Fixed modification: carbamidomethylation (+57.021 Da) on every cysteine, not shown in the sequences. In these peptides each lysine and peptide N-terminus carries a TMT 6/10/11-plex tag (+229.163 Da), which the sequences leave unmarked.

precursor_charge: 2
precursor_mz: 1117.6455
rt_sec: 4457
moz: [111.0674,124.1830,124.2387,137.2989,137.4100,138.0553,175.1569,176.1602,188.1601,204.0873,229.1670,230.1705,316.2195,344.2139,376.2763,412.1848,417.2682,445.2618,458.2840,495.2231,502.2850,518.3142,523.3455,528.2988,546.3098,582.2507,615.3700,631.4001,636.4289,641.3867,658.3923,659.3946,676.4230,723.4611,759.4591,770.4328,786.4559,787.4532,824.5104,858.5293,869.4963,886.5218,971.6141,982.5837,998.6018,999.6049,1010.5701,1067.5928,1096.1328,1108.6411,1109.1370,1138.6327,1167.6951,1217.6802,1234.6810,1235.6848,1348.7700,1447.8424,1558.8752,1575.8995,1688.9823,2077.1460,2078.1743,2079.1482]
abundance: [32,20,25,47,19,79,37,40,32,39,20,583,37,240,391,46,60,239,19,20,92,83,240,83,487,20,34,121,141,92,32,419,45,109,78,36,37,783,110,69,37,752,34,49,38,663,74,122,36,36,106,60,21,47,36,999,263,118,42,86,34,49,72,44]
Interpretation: NTTIQVLPAGGETSLFK (near certain)
Calculated mass: 2233.2724 Da
Backbone bonds with an ion: 15 of 16
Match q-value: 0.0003
What each peak is: y10+ = 1235.6848; b5+ = 787.4532; b6+ = 886.5218; b7+ = 999.6049; intact tag = 230.1705; b3+ = 546.3098; b4+ = 659.3946; y1+ = 376.2763; y11+ = 1348.7700; y2+ = 523.3455; b1+ = 344.2139; b2+ = 445.2618; y3+ = 636.4289; y8+ = 1067.5928; a4+ = 631.4001; y12+ = 1447.8424; y5+ = 824.5104; y4+ = 723.4611; p-NH3++ = 1109.1370; b4-H2O+ = 641.3867; y13+ = 1575.8995; b3-H2O+ = 528.2988; a3+ = 518.3142; a5+ = 759.4591; y7+ = 1010.5701; a6+ = 858.5293; a2+ = 417.2682; y9+ = 1138.6327; b7-NH3+ = 982.5837; y10-H2O+ = 1217.6802; internal PAGGE = 412.1848; y13-NH3+ = 1558.8752; a1+ = 316.2195; b6-NH3+ = 869.4963; p-H2O++ = 1108.6411; b5-NH3+ = 770.4328; a7+ = 971.6141; y14+ = 1688.9823; b9+ = 1167.6951

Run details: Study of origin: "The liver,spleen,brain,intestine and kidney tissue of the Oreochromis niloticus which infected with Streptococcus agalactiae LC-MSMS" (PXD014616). This one is from Oreochromis niloticus niloticus. Recorded for this sample: fraction: 5. Digestion of the proteins employed trypsin. Spectra were recorded on Q Exactive using HCD fragmentation.